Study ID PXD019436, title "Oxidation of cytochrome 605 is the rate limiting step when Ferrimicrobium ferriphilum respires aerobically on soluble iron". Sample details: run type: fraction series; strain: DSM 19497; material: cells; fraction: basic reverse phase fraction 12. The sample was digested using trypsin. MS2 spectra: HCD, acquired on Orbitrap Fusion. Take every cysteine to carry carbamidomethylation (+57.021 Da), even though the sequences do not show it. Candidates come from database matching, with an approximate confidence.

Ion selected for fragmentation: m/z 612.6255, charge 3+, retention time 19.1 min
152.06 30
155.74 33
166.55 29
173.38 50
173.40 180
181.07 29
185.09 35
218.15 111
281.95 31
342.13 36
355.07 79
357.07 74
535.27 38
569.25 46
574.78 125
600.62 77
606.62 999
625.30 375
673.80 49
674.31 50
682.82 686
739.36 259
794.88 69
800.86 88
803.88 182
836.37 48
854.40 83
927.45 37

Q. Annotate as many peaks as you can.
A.
218.15 y2
342.13 b3-NH3
535.27 y5
569.25 b5-H2O
574.78 y11++
606.62 precursor-H2O+++
625.30 y12++
682.82 y13++
739.36 y14++
794.88 y15-H2O++
800.86 b15-H2O++
803.88 y15++
854.40 y16++

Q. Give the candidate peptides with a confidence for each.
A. QTEIDTGDREGVTSEAK (secure)

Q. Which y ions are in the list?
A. y2, y5, y11, y12, y13, y14, y15 and y16.

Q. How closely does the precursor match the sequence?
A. Theoretical m/z 612.6254; mass error +0.1 ppm.

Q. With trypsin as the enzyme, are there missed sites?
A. 1, C-terminal to R9.